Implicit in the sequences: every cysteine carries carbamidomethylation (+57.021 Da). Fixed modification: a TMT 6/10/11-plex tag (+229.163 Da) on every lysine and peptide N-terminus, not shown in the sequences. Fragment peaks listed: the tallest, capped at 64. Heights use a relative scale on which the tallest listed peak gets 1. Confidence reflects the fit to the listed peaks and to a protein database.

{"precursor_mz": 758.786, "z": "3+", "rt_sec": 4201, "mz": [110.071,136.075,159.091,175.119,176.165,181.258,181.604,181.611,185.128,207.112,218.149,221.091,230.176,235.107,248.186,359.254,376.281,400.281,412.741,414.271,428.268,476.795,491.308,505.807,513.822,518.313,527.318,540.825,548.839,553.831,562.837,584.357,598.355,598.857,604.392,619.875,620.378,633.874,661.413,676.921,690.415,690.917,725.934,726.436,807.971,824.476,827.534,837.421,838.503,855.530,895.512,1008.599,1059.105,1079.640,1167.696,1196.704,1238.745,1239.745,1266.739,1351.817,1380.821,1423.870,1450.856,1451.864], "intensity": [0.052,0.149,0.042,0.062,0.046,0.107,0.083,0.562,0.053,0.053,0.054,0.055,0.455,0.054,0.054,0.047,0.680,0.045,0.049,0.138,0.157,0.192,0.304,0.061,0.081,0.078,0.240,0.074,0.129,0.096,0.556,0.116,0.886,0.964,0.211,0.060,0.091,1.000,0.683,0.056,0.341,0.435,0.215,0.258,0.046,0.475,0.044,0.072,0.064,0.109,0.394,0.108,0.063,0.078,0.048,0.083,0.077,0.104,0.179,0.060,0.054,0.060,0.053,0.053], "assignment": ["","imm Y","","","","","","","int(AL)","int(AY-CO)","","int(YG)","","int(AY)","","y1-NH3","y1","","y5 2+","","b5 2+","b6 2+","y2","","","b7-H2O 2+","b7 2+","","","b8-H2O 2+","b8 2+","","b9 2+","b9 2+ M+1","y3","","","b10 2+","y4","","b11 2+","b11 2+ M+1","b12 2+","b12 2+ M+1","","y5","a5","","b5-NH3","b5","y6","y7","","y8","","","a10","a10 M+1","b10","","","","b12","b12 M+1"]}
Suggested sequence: RIINEPTAAALAYGLDK (almost certain)
Molecular formula: C97[13C]8H174N24[15N]2O29 | Calculated mass: 2273.3149 Da | Share of listed intensity explained: 77% | Backbone bonds with an ion: 12 of 16 | Taxon: Escherichia coli | Precursor neutral mass: 2273.336 Da

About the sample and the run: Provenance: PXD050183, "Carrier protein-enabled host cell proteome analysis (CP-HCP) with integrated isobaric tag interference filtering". Sample organism: Escherichia coli. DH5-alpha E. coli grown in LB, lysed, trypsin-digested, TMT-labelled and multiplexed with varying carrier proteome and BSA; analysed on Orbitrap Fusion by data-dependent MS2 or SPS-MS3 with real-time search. Experimental condition: strain: DH5-alpha; material: cell lysate digest; medium: LB broth. Enzymatic digestion was performed using trypsin. The instrument was Orbitrap Fusion, and the fragmentation method was HCD.